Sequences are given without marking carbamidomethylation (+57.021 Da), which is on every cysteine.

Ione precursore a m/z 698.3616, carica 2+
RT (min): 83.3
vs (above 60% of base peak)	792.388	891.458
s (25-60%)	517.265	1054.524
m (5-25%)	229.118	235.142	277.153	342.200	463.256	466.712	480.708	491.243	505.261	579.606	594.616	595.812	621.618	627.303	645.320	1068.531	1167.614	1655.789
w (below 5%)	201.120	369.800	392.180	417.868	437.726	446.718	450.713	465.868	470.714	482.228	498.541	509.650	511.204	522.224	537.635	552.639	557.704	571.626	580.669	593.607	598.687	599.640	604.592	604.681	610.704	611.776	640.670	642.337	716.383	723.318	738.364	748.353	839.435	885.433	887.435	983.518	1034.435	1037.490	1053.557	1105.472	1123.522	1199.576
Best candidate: DILYVFQGIDGR
Certainty: secure, 99%
Modified residues: none
Formula: C64H98N16O19
Share of listed intensity explained: 59%
Bonds covered: 6 of 11
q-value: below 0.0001
Protein match: Tubulin gamma complex component 3 (TUBGCP3, E1BNG7)
Location: 252-263
Species: Bos taurus
Order taken from the database: D1-I2, G8-R12
Fragment annotation:
a2: 201.120
b2: 229.118
int LY: 277.153
b3: 342.200
y8-NH3++: 437.726
b4: 505.261
y5: 517.265
y6: 645.320
y7: 792.388
y8: 891.458
y9-NH3: 1037.490
y9: 1054.524
y10: 1167.614

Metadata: Sampled organism(s): Bos taurus. The proteins were cleaved with trypsin. Measurements were performed with timsTOF as the instrument.